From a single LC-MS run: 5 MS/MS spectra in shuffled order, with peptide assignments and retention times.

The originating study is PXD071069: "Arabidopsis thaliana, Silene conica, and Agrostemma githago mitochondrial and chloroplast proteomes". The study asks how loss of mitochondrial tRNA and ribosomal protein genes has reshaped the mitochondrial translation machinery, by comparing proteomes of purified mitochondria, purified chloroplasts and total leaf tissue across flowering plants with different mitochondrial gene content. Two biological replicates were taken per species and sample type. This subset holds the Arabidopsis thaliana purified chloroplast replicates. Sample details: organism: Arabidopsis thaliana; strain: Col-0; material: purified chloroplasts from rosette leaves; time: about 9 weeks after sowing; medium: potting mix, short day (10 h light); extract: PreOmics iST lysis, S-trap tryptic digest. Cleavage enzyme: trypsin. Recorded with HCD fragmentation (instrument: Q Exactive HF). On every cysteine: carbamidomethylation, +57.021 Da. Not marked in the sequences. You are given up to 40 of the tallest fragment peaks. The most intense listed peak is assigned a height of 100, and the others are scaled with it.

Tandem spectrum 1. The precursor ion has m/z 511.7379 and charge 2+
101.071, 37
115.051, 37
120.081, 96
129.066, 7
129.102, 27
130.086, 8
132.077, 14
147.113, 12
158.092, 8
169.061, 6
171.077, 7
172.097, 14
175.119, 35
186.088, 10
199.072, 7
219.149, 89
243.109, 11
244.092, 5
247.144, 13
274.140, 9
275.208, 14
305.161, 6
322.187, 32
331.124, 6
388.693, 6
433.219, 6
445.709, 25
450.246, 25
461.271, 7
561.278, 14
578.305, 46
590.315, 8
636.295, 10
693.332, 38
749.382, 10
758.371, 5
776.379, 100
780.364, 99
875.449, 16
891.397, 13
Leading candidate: GGQSDQQFR [0.99]
Ion assignments: imm. Q 101.071 | b2 115.051 | imm. F 120.081 | y1-NH3 158.092 | y1 175.119 | GQ internal 186.088 | b3 243.109 | DQ internal 244.092 | y2-NH3 305.161 | y2 322.187 | QSD internal 331.124 | y3-NH3 433.219 | y7-H2O^2 445.709 | y3 450.246 | y4-NH3 561.278 | y4 578.305 | y5 693.332 | y6 780.364 | y7-NH3 891.397
Retention time: 9.3 min

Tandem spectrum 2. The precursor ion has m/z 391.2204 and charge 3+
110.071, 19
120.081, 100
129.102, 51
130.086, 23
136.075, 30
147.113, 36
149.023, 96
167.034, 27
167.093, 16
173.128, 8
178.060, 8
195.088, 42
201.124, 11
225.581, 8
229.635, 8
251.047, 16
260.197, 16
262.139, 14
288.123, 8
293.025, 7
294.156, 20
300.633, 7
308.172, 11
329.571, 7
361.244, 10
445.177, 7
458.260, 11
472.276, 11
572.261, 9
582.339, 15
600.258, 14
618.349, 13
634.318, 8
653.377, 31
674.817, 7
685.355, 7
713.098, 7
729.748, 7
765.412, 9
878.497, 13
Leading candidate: VGHIFEQTLK [0.99]
Ion assignments: imm. H 110.071 | imm. F 120.081 | a2 129.102 | y1-NH3 130.086 | y1 147.113 | GH-CO internal 167.093 | GH internal 195.088 | y2 260.197 | b3 294.156 | GHI internal 308.172 | y3 361.244 | y4-NH3 472.276 | y5 618.349 | y6 765.412 | y7 878.497
Retention time: 52.6 min

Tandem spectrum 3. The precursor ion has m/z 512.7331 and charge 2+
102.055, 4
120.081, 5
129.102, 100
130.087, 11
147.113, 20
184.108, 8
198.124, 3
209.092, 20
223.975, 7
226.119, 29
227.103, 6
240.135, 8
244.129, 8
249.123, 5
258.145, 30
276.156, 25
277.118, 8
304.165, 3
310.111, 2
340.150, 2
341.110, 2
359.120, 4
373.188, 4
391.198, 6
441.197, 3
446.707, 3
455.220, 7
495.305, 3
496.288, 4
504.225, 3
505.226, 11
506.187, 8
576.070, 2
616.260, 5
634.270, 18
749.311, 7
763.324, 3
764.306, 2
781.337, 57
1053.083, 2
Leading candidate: DKFENDEK [0.99]
Ion assignments: imm. E 102.055 | imm. F 120.081 | y1-H2O 129.102 | y1-NH3 130.087 | y1 147.113 | b2-H2O 226.119 | b2-NH3 227.103 | b2 244.129 | FE-CO internal 249.123 | y2-H2O 258.145 | y2 276.156 | FE internal 277.118 | END-H2O internal 341.110 | END internal 359.120 | b3-H2O 373.188 | b3 391.198 | y7-NH3^2 446.707 | y7^2 455.220 | p-NH3^2 504.225 | y4 505.226 | FEND internal 506.187 | y5-H2O 616.260 | y5 634.270 | b6 749.311 | y6-H2O 763.324 | y6-NH3 764.306 | y6 781.337
Retention time: 7.7 min

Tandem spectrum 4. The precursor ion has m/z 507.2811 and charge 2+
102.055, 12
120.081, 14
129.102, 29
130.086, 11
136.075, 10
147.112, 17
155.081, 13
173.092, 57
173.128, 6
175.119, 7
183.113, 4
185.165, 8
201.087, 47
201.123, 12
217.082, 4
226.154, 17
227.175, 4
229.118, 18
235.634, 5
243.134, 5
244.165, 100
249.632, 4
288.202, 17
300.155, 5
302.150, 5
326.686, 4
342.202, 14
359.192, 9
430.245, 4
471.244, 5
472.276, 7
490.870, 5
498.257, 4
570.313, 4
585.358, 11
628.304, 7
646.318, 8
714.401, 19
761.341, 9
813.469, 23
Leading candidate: AEVELLDPK [0.99]
Ion assignments: imm. E 102.055 | y1-H2O 129.102 | y1-NH3 130.086 | y1 147.112 | a2 173.092 | b2 201.087 | EV-CO internal 201.123 | y2-H2O 226.154 | LL internal 227.175 | EV internal 229.118 | EL internal 243.134 | y2 244.165 | b3 300.155 | VEL internal 342.202 | y3 359.192 | EVEL internal 471.244 | y4 472.276 | y5 585.358 | y6 714.401 | y7 813.469
Retention time: 60.3 min

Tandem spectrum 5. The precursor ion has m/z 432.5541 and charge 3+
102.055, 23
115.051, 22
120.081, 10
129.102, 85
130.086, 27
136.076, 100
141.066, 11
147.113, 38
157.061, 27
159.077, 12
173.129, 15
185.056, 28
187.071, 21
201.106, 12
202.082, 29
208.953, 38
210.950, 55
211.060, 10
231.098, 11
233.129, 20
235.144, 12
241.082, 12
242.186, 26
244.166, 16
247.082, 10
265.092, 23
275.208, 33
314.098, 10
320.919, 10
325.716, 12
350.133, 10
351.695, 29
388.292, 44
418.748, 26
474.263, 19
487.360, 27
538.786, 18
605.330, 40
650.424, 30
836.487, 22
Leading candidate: SNEEGEYVLKK [0.99]
Ion assignments: imm. E 102.055 | y1-H2O 129.102 | y1-NH3 130.086 | imm. Y 136.076 | y1 147.113 | EG-CO internal 159.077 | b2-NH3 185.056 | EG internal 187.071 | b2 202.082 | LK internal 242.186 | y2 275.208 | b3-NH3 314.098 | y5^2 325.716 | GEY internal 350.133 | y3 388.292 | y7^2 418.748 | y8-H2O^2 474.263 | y4 487.360 | y9-H2O^2 538.786 | y5 650.424 | y7 836.487
Retention time: 25.8 min